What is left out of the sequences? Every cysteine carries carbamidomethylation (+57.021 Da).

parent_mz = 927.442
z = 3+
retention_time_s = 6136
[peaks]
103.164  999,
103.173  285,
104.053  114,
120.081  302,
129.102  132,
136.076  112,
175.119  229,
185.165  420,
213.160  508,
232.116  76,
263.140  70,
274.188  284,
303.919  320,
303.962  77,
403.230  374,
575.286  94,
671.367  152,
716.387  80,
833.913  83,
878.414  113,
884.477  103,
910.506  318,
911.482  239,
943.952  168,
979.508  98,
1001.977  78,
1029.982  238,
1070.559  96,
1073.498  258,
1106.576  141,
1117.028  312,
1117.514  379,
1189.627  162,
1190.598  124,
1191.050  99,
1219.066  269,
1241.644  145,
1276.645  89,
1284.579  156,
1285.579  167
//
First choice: VLMGFSSGDGYFENSPLTFRPAMEK [90%]
Mods: none
Chemical formula: C125H186N30O38S2
Monoisotopic mass: 2779.2986 Da
Explained intensity: 40%
Backbone bonds with an ion: 10 of 24
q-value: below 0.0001
Species: Mus musculus
Neutral mass: 2779.304 Da
Residues whose order the peaks leave open: V1-L2, G4-F5, G8-D9, G10-Y11, F12-S15, P16-L17, T18-R20, P21-K25
Fragment assignments:
104.053: immonium M
120.081: immonium F
129.102: y1-H2O
136.076: immonium Y
185.165: a2
213.160: b2
575.286: y5
833.913: y14(2+)
943.952: y16(2+)
979.508: y8
1029.982: y18(2+)
1073.498: y19(2+)
1117.028: y20(2+)
1189.627: y10
1219.066: y22(2+)
1284.579: y23(2+)

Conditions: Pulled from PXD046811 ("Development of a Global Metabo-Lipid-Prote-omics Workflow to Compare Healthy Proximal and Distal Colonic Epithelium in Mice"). Organism(s): Mus musculus. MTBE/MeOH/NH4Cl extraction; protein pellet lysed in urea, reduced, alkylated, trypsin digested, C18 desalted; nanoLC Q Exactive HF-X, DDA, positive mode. Sample conditions: genotype: wild type; health: healthy. For digestion, trypsin was used. Measured on Q Exactive HF-X (HCD).